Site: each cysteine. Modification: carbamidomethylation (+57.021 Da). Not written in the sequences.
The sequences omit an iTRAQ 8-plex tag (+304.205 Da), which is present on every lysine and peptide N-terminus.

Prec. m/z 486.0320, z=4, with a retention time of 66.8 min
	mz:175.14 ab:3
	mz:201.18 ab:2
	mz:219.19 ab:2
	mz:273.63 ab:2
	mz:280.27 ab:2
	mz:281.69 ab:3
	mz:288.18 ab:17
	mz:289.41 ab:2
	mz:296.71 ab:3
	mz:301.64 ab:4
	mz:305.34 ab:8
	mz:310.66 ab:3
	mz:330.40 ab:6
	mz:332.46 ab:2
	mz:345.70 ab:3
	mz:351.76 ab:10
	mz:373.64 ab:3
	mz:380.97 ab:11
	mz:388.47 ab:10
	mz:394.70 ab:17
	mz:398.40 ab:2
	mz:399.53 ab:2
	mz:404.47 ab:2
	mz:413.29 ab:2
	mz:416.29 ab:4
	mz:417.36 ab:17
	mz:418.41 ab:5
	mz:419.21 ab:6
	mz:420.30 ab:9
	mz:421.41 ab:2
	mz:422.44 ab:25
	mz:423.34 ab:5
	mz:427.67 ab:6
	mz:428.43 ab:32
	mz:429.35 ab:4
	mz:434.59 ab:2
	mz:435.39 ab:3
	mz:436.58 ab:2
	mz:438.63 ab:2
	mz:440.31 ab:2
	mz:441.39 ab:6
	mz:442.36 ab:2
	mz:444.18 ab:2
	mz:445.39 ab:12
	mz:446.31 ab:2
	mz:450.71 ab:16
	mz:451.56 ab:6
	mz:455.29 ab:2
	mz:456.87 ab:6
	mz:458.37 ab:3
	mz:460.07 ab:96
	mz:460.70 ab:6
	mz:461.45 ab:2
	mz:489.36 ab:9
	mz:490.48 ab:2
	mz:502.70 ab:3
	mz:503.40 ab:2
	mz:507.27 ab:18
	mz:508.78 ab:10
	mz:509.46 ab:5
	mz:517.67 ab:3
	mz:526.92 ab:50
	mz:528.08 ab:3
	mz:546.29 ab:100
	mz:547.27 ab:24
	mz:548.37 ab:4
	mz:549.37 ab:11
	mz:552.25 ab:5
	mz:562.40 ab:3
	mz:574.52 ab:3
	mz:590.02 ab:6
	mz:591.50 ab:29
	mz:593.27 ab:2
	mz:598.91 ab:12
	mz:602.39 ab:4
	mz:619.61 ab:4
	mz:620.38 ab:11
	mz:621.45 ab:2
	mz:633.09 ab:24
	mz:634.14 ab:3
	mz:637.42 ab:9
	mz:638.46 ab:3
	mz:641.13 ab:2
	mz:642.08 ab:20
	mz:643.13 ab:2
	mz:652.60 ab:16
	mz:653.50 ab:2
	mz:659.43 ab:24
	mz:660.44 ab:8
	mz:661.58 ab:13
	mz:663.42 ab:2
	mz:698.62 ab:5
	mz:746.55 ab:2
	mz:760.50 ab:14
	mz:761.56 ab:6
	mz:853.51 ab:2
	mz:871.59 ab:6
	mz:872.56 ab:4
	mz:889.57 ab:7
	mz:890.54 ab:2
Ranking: {"DSLKETIEELR": "confident, 99%"}
Elemental formula: C70[13C]14H145N21[15N]2O28; Intensity explained: 50%; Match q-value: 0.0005; Order not shown by the fragments: none
Matched peaks:
y1	175.14
y2	288.18
y6²⁺	380.97
y3	417.36
y3 13C	418.41
b1	420.30
b1 13C	421.41
y7²⁺	445.39
b2-H2O	489.36
b2-H2O 13C	490.48
b2	507.27
b4²⁺	526.92
y4	546.29
y4 13C	547.27
b5²⁺	591.50
b3-H2O	602.39
b3	620.38
b3 13C	621.45
b6-H2O²⁺	633.09
b6²⁺	642.08
y8-H2O²⁺	652.60
y5	659.43
y5 13C	660.44
y8²⁺	661.58
y6	760.50
y7	889.57
y7 13C	890.54

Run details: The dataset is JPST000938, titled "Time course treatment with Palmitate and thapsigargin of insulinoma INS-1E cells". The sample was taken from Rattus rattus. enzyme=trypsin. Instrument: LTQ Orbitrap Velos, CID. Fragments were measured at unit resolution, so match them within 0.5 m/z.